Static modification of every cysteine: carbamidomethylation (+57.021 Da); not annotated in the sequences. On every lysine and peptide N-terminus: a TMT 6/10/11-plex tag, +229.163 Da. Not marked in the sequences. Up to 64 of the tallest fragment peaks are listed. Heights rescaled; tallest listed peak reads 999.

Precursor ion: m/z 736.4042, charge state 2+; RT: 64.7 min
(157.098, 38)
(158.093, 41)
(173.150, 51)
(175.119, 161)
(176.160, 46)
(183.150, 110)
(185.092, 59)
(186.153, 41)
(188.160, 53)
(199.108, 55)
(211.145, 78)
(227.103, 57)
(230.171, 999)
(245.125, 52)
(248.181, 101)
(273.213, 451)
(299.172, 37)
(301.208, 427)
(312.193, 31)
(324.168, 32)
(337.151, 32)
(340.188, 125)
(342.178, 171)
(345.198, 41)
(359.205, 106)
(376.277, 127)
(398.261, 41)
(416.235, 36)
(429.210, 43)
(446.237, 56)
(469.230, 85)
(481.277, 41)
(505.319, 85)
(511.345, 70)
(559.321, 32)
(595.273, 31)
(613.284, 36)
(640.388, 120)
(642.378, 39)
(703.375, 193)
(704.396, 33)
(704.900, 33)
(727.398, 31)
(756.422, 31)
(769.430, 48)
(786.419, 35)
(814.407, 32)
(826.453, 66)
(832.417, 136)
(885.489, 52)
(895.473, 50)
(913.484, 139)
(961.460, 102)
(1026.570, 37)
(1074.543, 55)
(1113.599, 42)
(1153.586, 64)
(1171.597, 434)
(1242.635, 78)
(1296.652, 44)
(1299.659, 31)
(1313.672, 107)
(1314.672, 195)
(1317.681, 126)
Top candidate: APLEEGSLSPSR
Match probability: 99%
Competing matches: none close
PTMs: only the fixed ones | Theoretical neutral mass: 1470.7881 Da | Error: +3.9 ppm | Intensity explained: 74% | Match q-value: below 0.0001 | From protein: Raftlin-2 (Rftn2, Q8CHX7) | Residues: 444-455 | Observed mass: 1470.794 Da
Explained peaks:
230.17  intact tag
273.21  a1
1171.60  y11
301.21  b1
703.38  y7
342.18  y3-NH3
175.12  y1
913.48  b7
832.42  y8
340.19  internal-PLE
640.39  b4
183.15  internal-PL-CO
359.21  y3
961.46  y9
469.23  internal-PLEE
211.15  internal-PL
511.35  b3
826.45  b6
1153.59  y11-H2O
185.09  internal-SP
446.24  y4
1074.54  y10
245.13  y2-NH3
885.49  a7
895.47  b7-H2O
769.43  b5
429.21  y4-NH3
1113.60  b9
398.26  b2
158.09  y1-NH3
157.10  internal-SP-CO
1026.57  b8
613.28  internal-PLEEGS
814.41  y8-H2O
559.32  y5
727.40  prec-H2O²⁺

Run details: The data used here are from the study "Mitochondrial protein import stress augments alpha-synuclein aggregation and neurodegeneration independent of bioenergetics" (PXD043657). The sample was taken from Mus musculus. The sample: material: spinal cord, Triton X-100 insoluble fraction; extract: 0.5% Triton X-100 insoluble fraction. The protease used was trypsin. Mass spectrometer used: Orbitrap Fusion Lumos.